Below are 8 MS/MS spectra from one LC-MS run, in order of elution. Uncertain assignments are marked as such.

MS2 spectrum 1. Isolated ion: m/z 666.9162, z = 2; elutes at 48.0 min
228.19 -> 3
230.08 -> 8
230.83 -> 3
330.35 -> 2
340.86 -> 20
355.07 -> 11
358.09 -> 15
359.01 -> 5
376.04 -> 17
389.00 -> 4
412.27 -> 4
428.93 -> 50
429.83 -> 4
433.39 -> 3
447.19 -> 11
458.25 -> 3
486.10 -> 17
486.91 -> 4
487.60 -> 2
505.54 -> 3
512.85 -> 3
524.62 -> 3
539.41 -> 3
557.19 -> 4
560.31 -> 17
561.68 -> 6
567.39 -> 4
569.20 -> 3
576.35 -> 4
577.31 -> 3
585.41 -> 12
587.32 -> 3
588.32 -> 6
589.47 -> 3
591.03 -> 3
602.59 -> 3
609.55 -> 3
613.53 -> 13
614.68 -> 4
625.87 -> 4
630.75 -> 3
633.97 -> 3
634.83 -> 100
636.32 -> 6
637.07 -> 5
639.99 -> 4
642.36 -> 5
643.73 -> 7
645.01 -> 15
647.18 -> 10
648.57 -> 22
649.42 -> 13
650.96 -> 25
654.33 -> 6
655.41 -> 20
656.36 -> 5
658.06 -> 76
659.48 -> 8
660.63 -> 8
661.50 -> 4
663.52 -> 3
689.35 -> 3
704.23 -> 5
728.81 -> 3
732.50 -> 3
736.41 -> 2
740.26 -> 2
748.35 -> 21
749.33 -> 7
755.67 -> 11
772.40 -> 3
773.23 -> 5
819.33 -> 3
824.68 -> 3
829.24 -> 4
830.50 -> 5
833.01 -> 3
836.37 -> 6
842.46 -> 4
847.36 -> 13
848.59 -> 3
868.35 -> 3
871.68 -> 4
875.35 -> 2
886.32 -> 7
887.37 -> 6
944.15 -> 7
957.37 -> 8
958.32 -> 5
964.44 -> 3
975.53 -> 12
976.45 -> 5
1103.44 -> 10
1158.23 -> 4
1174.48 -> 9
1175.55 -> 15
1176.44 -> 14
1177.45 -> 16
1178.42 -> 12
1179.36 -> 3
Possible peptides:
* (tmt)-QQVSTIAK(tmt) | very strong
Cleavages seen: 6 of 7 | Source protein: Cholesterol transporter ABCA5 (Abca5, Q8K448) | Location: 842-849 | Protein's organism: Mus musculus
Fragment ions:
y1	376.04
y2	447.19
y3	560.31
y5	748.35
y6	847.36
y7	975.53
b1	358.09
b2	486.10
b3	585.41
b5	773.23
b6	886.32
b7	957.37
b4-H2O	654.33
b6-H2O	868.35
a2	458.25
a3	557.19
precursor-H2O++	658.06
b1 13C	359.01
b2 13C	486.91
y5 13C	749.33
b7 13C	958.32
y7 13C	976.45

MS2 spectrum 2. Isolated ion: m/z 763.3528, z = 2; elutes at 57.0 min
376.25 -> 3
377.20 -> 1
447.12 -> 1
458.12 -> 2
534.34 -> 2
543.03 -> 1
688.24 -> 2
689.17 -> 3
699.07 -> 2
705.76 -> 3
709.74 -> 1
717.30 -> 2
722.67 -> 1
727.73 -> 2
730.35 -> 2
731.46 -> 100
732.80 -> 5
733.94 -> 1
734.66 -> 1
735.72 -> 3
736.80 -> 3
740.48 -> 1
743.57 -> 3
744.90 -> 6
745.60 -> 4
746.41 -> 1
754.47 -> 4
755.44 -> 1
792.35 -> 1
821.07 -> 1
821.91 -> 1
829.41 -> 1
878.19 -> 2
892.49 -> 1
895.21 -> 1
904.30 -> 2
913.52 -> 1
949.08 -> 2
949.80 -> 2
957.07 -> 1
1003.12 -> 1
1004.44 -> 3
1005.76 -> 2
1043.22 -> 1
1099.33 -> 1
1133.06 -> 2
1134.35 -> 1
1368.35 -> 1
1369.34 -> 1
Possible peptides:
* (tmt)-M(ox)QAEWEEMAR | weak
* (tmt)-MQAEWEEM(ox)AR | very weak
Localization is not certain.
Fragment ions (top candidate):
y8-NH3	1004.44
precursor-H2O++	754.47

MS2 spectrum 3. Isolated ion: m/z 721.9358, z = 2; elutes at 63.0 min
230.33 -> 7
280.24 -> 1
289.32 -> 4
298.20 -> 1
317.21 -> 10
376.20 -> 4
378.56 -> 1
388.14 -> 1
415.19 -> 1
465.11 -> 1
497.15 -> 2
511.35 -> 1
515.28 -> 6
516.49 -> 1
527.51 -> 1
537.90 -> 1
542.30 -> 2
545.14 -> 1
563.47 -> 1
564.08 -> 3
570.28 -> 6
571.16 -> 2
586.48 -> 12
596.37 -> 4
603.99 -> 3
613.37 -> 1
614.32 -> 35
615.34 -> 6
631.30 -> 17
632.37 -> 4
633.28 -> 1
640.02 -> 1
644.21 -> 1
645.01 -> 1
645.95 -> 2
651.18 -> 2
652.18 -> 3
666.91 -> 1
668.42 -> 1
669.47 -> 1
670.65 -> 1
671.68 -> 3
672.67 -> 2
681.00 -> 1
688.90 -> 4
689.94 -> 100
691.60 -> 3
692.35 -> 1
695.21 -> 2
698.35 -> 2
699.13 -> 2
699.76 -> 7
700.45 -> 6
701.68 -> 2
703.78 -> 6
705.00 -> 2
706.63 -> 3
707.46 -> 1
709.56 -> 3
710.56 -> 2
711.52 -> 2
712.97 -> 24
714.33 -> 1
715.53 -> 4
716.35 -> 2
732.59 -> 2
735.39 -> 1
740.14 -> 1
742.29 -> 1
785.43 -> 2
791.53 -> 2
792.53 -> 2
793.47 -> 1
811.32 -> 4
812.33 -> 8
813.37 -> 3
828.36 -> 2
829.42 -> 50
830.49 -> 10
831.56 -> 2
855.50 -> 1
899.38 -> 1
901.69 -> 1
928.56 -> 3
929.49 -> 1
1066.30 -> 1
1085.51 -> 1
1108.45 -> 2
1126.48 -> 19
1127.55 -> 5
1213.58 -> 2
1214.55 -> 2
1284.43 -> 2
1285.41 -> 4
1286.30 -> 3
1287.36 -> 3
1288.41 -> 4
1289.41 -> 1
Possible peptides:
* (tmt)-SPTVPTPGTK(tmt) | very strong
Cleavages seen: 5 of 9 | Source protein: Calmodulin-regulated spectrin-associated protein 1 (Camsap1, A2AHC3) | Location: 1041-1050 | Protein's organism: Mus musculus
Fragment ions:
y1	376.20
y4	631.30
y6	829.42
y7	928.56
y9	1126.48
b1	317.21
b3	515.28
b4	614.32
y6-H2O	811.32
b4-H2O	596.37
a4	586.48
precursor-H2O++	712.97
b4 13C	615.34
y4 13C	632.37
y6 13C	830.49
y7 13C	929.49
y9 13C	1127.55

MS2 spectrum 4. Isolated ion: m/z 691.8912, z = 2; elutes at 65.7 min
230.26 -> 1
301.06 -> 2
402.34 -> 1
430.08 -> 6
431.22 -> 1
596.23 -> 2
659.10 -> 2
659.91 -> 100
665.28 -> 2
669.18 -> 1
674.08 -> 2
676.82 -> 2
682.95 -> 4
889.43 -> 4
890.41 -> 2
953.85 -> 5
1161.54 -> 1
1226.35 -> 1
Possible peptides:
* (tmt)-AEPM(ox)IYGK(tmt) | strong
Cleavages seen: 3 of 7 | Source protein: G protein-regulated inducer of neurite outgrowth 1 (Gprin1, Q3UNH4) | Location: 138-145 | Protein's organism: Mus musculus
Fragment ions:
y3	596.23
b1	301.06
b2	430.08
precursor-H2O++	682.95
b2 13C	431.22

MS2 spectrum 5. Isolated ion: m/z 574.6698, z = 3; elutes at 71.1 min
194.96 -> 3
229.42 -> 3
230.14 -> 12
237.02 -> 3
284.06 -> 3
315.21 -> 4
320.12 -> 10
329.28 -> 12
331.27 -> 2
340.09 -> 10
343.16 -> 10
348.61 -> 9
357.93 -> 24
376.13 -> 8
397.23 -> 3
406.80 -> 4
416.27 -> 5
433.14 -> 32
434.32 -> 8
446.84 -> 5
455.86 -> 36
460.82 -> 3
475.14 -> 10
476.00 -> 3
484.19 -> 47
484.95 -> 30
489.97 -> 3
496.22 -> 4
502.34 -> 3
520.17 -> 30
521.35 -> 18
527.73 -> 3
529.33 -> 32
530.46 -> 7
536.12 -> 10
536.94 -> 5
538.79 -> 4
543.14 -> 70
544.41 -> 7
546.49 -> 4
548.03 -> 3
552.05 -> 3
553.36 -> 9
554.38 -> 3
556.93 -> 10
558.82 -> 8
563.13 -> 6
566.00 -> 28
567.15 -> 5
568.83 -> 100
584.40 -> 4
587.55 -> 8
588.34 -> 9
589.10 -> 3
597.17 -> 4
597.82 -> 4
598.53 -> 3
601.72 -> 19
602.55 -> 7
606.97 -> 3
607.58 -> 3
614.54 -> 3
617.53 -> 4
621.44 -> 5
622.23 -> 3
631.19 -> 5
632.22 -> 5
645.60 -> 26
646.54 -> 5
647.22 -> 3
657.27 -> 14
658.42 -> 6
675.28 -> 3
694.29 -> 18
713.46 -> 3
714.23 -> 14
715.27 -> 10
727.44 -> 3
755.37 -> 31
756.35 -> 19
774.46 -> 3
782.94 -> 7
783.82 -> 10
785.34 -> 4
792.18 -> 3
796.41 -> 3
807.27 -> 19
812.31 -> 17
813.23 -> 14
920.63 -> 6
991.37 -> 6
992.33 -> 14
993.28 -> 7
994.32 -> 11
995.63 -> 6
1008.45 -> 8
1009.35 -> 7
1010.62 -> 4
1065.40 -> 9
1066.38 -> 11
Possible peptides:
* (tmt)-SVLPEGPVGHSGK(tmt) | very strong
Cleavages seen: 8 of 12
Fragment ions:
y1	376.13
y2	433.14
y3	520.17
y4	657.27
y4++	329.28
y5	714.23
y7++	455.86
y8++	484.19
y10++	597.17
b3	529.33
b5	755.37
b6	812.31
b8	1008.45
b9	1065.40
b10++	601.72
y8-H2O++	475.14
y10-H2O++	588.34
y12-H2O++	694.29
precursor-H2O+++	568.83
y2 13C	434.32
b3 13C	530.46
y4 13C	658.42
b5 13C	756.35
b8 13C	1009.35

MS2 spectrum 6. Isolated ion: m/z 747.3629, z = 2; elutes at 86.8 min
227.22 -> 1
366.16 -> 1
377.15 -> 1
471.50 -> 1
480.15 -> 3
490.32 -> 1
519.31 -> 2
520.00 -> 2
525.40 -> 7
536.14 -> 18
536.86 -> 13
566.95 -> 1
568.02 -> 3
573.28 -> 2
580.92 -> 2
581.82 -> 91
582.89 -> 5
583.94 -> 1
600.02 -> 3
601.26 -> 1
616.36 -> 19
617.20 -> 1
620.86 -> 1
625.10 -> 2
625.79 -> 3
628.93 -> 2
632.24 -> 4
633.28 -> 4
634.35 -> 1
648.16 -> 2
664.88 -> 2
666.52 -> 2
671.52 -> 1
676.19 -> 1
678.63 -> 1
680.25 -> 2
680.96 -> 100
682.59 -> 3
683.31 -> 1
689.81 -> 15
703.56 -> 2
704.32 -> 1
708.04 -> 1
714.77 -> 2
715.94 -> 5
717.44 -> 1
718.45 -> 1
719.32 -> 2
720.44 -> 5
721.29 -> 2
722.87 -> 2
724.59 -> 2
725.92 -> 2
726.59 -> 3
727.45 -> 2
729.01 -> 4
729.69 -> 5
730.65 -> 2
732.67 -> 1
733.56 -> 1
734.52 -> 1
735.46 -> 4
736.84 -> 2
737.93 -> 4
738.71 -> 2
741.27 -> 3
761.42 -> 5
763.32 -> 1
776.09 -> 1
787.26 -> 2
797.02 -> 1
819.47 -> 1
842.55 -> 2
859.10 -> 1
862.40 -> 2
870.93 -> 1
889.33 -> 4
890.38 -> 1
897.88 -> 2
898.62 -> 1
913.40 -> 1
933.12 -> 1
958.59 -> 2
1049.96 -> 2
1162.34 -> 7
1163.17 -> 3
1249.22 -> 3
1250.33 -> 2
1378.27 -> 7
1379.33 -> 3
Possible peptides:
* (tmt)-M(ox)AALEQC(cam)LSEP | strong
Cleavages seen: 4 of 10
Fragment ions:
b4	632.24
b5	761.42
b6	889.33
b8	1162.34
b6 13C	890.38
b8 13C	1163.17

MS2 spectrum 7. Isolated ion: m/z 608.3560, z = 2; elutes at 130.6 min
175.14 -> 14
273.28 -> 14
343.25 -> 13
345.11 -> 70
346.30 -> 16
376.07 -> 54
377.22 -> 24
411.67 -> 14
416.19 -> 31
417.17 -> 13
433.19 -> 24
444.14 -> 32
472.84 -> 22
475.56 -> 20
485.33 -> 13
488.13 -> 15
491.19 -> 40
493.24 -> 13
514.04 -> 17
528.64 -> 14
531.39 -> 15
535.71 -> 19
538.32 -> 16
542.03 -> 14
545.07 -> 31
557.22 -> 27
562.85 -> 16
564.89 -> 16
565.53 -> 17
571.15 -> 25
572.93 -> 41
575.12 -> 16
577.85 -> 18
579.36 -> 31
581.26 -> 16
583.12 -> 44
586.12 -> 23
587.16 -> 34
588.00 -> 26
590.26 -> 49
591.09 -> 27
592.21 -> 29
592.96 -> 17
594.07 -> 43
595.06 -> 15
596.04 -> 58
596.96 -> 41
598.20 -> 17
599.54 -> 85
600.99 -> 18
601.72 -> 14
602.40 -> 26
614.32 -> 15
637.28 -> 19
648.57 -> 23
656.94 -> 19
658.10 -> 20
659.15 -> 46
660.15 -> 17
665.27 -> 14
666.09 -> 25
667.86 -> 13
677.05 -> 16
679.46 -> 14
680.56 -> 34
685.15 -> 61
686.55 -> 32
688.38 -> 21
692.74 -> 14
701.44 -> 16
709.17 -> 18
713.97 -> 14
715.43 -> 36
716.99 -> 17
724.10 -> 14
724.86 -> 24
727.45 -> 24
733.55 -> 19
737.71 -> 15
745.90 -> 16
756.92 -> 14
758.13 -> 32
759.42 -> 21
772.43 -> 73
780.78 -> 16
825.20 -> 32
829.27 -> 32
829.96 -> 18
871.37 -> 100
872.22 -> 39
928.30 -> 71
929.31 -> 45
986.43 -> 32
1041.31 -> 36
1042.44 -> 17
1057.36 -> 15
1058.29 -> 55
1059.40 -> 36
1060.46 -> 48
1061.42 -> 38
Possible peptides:
* (tmt)-DVLGAWGLR | very strong
Cleavages seen: 7 of 8
Fragment ions:
y1	175.14
y5	602.40
y6	659.15
y7	772.43
y8	871.37
b2	444.14
b3	557.22
b4	614.32
b5	685.15
b7	928.30
b8	1041.31
a2	416.19
y3 or b1	345.11
precursor-H2O++	599.54
y6 13C	660.15
y8 13C	872.22
b7 13C	929.31
b8 13C	1042.44

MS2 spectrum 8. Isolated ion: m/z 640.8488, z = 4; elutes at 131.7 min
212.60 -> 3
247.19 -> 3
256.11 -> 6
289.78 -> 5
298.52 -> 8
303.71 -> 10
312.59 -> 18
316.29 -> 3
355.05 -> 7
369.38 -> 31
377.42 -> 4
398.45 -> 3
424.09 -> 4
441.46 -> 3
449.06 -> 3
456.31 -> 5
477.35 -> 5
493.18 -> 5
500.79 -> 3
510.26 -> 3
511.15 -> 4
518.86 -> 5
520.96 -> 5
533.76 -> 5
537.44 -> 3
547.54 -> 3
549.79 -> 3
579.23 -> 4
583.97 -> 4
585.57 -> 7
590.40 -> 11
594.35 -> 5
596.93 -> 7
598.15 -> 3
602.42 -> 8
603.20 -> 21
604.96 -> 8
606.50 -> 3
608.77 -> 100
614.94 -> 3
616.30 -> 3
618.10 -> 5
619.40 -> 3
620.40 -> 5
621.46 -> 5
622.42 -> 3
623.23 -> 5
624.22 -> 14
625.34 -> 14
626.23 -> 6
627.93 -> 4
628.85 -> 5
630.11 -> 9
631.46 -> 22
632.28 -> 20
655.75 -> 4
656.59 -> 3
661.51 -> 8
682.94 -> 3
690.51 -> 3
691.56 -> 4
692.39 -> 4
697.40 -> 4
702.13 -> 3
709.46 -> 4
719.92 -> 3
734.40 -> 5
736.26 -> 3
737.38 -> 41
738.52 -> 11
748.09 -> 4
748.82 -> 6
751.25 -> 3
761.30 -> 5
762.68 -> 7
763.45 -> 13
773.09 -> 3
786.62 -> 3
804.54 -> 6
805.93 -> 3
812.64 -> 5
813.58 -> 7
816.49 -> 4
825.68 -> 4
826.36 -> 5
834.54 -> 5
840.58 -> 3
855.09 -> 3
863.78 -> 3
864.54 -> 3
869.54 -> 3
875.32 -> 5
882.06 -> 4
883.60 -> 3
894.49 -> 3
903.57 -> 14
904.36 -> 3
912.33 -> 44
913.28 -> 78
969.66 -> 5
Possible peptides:
* (tmt)-GHSLLPTTPEAHTDGSVPVFIR | very strong
Cleavages seen: 5 of 21 | Source protein: Malonate--CoA ligase ACSF3, mitochondrial (Acsf3, Q3URE1) | Location: 28-49 | Protein's organism: Mus musculus
Fragment ions:
y5	631.46
y17++	912.33
y17+++	608.77
b3	511.15
b4	624.22
b4++	312.59
b5	737.38
b5++	369.38
b6	834.54
y17-H2O++	903.57
b4-H2O++	303.71
b5 13C	738.52

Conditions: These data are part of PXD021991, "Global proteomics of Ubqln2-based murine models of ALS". Organisms in this study: Homo sapiens and Mus musculus. The proteins were cleaved with trypsin. The fragmentation method was CID. The fragment scans are low resolution (about ±0.5 m/z).